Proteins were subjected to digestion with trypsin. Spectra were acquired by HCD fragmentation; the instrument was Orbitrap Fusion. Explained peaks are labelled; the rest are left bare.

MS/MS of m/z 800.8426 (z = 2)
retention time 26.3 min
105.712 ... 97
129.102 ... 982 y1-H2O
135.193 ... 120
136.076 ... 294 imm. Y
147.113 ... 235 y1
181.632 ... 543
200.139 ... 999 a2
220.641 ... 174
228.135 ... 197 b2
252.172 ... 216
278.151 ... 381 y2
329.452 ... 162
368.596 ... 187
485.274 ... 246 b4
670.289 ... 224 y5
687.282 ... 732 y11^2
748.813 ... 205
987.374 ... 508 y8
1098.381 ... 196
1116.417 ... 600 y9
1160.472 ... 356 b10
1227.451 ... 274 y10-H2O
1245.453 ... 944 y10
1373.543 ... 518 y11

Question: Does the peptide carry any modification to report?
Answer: Modifications to report: none.

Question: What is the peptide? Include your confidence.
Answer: NLKEESDDNDYMK - 99%

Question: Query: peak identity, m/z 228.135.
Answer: Peak at m/z 228.135, assigned b2: the first 2 residues (NL), charge 1+.

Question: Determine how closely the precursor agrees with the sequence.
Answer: Using the theoretical m/z of 800.8434, one obtains an error of -1.0 ppm.

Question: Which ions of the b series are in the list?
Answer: b2, b4 and b10.